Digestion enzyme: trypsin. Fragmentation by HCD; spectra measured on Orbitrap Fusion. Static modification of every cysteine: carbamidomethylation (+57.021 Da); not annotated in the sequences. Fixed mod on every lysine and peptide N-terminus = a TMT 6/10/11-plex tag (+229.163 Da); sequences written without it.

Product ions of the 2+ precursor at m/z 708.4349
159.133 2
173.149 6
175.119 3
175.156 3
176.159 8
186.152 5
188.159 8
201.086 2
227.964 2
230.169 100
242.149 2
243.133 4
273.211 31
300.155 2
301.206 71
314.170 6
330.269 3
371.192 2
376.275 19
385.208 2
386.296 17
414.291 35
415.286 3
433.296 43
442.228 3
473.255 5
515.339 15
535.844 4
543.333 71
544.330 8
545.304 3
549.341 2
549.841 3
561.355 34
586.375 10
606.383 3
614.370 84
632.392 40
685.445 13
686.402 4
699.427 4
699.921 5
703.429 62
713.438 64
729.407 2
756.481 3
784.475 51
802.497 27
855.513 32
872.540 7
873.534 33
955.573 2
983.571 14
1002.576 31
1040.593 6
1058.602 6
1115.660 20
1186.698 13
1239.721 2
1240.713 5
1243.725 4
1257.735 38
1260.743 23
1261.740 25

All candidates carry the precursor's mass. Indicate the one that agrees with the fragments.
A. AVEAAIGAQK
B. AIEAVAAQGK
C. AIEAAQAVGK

AIEAVAAQGK (B). The b and y ions that match come to 6 for A, 18 for B and 12 for C.

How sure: firm
Ions assigned:
y(1) +K: 376.275
y(2) +G: 433.296
y(3) +Q: 561.355
y(4) +A: 632.392
y(5) +A: 703.429
y(6) +V: 802.497
y(7) +A: 873.534
y(8) +E: 1002.576
y(9) +I: 1115.660
b(1) +A: 301.206
b(2) +I: 414.291
b(3) +E: 543.333
b(4) +A: 614.370
b(5) +V: 713.438
b(6) +A: 784.475
b(7) +A: 855.513
b(8) +Q: 983.571
b(9) +G: 1040.593
y(2)-H2O: 415.286
y(3)-NH3: 544.330
y(5)-NH3: 686.402
a(1): 273.211
a(2): 386.296
a(3): 515.339
a(4): 586.375
a(5): 685.445
a(6): 756.481
a(8): 955.573
p-H2O²⁺: 699.427
p-NH3²⁺: 699.921
internal-EA: 201.086
internal-AVA: 242.149
internal-IE: 243.133
internal-EAV: 300.155
internal-IEA: 314.170
internal-EAVA: 371.192
whole tag: 230.169